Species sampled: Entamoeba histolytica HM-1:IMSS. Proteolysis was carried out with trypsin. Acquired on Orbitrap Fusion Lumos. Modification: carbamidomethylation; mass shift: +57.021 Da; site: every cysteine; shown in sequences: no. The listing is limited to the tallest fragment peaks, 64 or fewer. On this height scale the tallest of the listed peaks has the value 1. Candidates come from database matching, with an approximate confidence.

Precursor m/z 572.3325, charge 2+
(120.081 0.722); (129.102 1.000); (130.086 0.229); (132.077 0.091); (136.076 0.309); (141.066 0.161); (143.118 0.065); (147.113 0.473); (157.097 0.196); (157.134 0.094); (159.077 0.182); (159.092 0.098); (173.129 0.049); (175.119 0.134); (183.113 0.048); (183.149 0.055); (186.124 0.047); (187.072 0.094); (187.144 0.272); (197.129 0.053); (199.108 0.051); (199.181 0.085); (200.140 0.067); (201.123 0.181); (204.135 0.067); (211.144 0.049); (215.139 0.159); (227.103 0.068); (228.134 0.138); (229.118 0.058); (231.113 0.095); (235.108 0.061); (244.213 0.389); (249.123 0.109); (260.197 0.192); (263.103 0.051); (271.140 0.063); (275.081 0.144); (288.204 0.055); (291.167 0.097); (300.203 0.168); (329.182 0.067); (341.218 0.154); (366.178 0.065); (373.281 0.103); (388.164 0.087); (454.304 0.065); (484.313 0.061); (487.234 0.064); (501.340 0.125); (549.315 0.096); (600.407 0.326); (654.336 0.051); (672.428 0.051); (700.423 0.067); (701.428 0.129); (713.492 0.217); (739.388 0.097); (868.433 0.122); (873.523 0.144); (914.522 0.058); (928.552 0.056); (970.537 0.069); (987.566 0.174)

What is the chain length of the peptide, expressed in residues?
It contains 10 residues.

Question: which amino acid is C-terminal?
Lysine, symbol K.

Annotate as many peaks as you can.
129.10: a2 | 130.09: y1-NH3 | 147.11: y1 | 157.10: b2 | 260.20: y2 | 271.14: b3 | 341.22: internal LVQ | 373.28: y3 | 388.16: internal NCL | 454.30: internal LVQL | 484.31: y4-NH3 | 487.23: internal VNCL | 501.34: y4 | 600.41: y5 | 713.49: y6 | 873.52: y7 | 970.54: y8-NH3 | 987.57: y8

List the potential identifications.
GVNCLVQLIK 0.99

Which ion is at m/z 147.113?
m/z 147.113 is due to y1, that is, the last residue (K), charge 1+.